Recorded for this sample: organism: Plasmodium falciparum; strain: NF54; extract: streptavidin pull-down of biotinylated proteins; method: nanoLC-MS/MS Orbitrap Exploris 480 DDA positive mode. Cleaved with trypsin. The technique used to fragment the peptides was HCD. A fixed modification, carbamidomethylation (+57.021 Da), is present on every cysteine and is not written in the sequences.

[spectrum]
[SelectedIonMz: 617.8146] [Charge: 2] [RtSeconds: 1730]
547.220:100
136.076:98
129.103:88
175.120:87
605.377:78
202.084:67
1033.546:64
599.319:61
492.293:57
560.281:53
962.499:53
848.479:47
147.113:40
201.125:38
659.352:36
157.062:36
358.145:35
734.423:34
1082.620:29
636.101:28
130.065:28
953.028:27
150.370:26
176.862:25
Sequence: SNANNELGFLR
Confidence: very high, 99%
Lower-ranked matches: none
Modified residues: none; Molecular formula: C52H83N17O18; Calculated monoisotopic mass: 1233.6102 Da; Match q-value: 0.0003; Order taken from the database: S1-N2, G8-L10
Identified fragments:
* 175.120 = y1
* 492.293 = y4
* 605.377 = y5
* 734.423 = y6
* 848.479 = y7
* 962.499 = y8
* 1033.546 = y9
* 202.084 = b2